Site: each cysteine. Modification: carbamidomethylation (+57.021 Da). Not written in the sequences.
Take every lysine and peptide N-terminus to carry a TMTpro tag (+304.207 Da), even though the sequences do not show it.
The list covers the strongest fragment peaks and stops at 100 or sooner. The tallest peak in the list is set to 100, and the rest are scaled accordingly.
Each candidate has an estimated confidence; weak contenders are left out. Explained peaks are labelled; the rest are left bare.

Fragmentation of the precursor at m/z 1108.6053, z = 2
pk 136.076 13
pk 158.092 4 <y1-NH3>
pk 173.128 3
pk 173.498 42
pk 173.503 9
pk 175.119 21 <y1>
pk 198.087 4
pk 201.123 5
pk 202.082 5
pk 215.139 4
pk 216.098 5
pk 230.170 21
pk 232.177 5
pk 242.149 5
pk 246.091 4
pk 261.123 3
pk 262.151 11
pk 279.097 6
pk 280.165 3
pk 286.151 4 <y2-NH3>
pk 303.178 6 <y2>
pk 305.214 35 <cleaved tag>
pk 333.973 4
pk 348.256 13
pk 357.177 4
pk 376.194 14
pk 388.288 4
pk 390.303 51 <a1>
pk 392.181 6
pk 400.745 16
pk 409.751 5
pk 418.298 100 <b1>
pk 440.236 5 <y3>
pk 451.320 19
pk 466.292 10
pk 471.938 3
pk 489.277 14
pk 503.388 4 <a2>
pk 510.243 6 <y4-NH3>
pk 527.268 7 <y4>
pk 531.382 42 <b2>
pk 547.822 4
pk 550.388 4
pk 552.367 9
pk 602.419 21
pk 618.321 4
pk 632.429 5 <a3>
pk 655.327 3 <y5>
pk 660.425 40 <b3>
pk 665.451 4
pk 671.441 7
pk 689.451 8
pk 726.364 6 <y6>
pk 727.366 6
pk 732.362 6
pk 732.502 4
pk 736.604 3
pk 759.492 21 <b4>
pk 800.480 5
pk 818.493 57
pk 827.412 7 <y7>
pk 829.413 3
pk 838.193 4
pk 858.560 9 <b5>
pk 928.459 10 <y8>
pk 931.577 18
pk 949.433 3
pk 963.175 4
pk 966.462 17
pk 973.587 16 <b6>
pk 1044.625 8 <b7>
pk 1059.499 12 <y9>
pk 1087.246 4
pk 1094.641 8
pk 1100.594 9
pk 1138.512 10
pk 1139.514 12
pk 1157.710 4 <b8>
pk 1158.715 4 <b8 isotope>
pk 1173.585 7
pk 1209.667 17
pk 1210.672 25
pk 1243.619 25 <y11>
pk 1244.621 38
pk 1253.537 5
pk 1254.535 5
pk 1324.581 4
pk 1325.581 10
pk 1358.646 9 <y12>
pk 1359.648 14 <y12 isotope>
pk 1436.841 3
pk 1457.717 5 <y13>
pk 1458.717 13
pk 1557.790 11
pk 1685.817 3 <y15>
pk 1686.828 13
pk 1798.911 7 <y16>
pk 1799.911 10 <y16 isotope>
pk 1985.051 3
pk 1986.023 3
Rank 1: IIEVVDAIMTTAQSHQR - 99%
PTMs: only the fixed ones; Elemental formula: C89[13C]7H163N25[15N]2O30S; Error: +0.2 ppm; Matched intensity: 43%; Bonds covered: 16 of 16; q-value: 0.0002; Protein: ATP-dependent 6-phosphofructokinase, platelet type (Pfkp, P47860); Protein positions: 194-210; Taxon: Rattus norvegicus; Observed mass: 2215.196 Da

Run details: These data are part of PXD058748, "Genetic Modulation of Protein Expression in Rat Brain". Source species: Rattus norvegicus. The sample: material: whole brain. Proteins were digested with trypsin. The mass spectrometer used was Orbitrap Fusion, with HCD as the fragmentation method.